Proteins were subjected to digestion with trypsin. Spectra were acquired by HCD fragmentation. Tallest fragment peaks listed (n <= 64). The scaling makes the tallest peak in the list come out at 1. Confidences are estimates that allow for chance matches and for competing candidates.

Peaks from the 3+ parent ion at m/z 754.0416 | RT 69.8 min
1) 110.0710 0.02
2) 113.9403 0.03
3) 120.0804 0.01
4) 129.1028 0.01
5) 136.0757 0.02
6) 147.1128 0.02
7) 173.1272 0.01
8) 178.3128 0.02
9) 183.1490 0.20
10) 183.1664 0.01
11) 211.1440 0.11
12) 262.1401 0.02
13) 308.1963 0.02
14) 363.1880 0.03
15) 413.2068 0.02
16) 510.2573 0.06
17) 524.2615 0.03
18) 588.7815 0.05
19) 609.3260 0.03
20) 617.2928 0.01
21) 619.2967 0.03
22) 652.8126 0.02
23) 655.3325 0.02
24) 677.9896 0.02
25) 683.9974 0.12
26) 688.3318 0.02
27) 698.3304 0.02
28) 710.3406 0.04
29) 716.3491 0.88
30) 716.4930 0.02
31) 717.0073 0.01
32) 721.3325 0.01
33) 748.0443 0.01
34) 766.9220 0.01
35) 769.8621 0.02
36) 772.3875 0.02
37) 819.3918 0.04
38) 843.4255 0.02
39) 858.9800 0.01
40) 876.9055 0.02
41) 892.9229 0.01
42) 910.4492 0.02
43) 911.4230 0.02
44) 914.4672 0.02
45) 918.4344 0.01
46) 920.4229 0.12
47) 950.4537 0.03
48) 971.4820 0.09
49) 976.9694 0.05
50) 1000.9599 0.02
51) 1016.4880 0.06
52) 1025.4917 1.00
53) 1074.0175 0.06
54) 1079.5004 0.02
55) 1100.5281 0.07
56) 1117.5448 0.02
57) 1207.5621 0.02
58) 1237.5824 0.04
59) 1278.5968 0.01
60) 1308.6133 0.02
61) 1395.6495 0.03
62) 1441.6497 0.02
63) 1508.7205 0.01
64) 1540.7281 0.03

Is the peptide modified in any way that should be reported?
No, none to report.

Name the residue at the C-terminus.
That is lysine (K).

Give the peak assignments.
imm(H)	110.07
imm(F)	120.08
y1-H2O	129.10
imm(Y)	136.08
y1	147.11
a2	183.15
b2	211.14
y2	262.14
b3	308.20
y3	363.19
y7-H2O²⁺	413.21
y4	510.26
y5	609.33
y11²⁺	619.30
internal PISDEL	655.33
y19³⁺	684.00
y13²⁺	698.33
y20³⁺	716.35
parent-H2O³⁺	748.04
y6	772.39
y15²⁺	819.39
y7	843.43
y16²⁺	876.91
y17-H2O²⁺	911.42
y8	914.47
y17²⁺	920.42
y9	971.48
y18²⁺	976.97
y19-H2O²⁺	1016.49
y19²⁺	1025.49
y20²⁺	1074.02
y10	1100.53
y11	1237.58
y12	1308.61
y13	1395.65

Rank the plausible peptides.
* LPPISDELSAHEGAAYVFTDK (confidence 0.99)